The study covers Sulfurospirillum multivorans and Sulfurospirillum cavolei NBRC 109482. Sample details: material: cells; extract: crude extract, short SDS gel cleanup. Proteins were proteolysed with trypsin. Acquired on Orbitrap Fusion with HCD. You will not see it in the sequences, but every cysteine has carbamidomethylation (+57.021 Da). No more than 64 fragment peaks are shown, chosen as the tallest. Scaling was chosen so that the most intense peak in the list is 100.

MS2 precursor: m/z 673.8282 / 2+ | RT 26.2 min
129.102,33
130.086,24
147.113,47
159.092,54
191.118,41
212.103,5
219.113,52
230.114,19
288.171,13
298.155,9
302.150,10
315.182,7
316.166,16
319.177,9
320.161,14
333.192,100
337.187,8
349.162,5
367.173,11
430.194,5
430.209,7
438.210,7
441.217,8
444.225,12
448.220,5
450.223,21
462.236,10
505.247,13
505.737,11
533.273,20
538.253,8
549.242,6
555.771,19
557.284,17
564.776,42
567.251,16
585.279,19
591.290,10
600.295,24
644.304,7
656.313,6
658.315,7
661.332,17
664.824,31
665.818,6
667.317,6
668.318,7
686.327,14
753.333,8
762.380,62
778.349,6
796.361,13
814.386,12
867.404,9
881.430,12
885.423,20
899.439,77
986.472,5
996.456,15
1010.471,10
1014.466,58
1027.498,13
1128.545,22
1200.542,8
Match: FATQHTQAEWK
Probability: 99%
Modifications: none
Elemental formula: C61H87N17O18
Monoisotopic mass: 1345.6415 Da
Precursor mass error: +0.3 ppm
Matched intensity: 90%
Bonds covered: 10 of 10
Neutral mass: 1345.642 Da
Labelled peaks: 129.102 y1-H2O | 130.086 y1-NH3 | 147.113 y1 | 159.092 imm W | 191.118 a2 | 212.103 int TQ-H2O | 219.113 b2 | 230.114 int TQ | 302.150 b3-H2O | 315.182 y2-H2O | 316.166 y2-NH3 | 320.161 b3 | 333.192 y2 | 349.162 int TQH-H2O | 367.173 int TQH | 430.194 int TQAE | 430.209 b4-H2O | 438.210 int ATQH | 441.217 y7-H2O++ | 444.225 y3-H2O | 448.220 b4 | 450.223 y7++ | 462.236 y3 | 505.247 y8-H2O++ | 505.737 y8-NH3++ | 533.273 y4 | 555.771 y9-H2O++ | 557.284 a5 | 564.776 y9++ | 585.279 b5 | 591.290 y10-H2O++ | 600.295 y10++ | 644.304 y5-NH3 | 661.332 y5 | 664.824 precursor-H2O++ | 668.318 b6-H2O | 686.327 b6 | 762.380 y6 | 814.386 b7 | 867.404 b8-H2O | 881.430 y7-H2O | 885.423 b8 | 899.439 y7 | 986.472 a9 | 996.456 b9-H2O | 1010.471 y8-NH3 | 1014.466 b9 | 1027.498 y8 | 1128.545 y9 | 1200.542 b10